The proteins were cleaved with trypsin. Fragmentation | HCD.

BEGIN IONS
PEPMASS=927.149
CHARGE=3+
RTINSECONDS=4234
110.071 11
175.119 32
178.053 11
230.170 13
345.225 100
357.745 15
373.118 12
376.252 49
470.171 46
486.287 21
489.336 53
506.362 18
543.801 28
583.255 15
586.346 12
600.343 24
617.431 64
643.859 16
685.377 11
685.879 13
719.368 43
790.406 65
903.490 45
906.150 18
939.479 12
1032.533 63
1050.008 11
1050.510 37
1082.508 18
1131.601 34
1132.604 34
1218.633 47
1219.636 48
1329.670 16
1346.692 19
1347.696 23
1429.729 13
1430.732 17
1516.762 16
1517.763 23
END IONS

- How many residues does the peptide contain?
  The peptide has 23 residues.

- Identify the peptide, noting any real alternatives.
  1. ALK[+304.2071]PPC[+57.0215]DLSM[+15.9949]QSVEIAGTTDGIR, secure

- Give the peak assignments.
    175.119 y1
  345.225 y3
  357.745 b4²⁺
  373.118 PC[+57.0215]D internal
  470.171 PPC[+57.0215]D internal
  486.287 b6²⁺
  543.801 b7²⁺
  583.255 PPC[+57.0215]DL internal
  600.343 b8²⁺
  617.431 b3
  643.859 b9²⁺
  719.368 y7
  790.406 y8
  903.490 y9
  1032.533 y10
  1131.601 y11
  1132.604 y11 M+1
  1218.633 y12
  1219.636 y12 M+1
  1329.670 y13-NH3
  1346.692 y13
  1347.696 y13 M+1
  1429.729 y14-CH4SO
  1430.732 y14-CH4SO M+1
  1516.762 y15-CH4SO
  1517.763 y15-CH4SO M+1

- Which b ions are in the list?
  b3, b4, b6, b7, b8 and b9.

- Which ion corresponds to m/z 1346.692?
  m/z 1346.692: y13, the last 13 residues (QSVEIAGTTDGIR), charge 1+.

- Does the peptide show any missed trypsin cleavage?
  Missed sites: 0.

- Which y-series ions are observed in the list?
  y1, y3, y7, y8, y9, y10, y11, y12 and y13.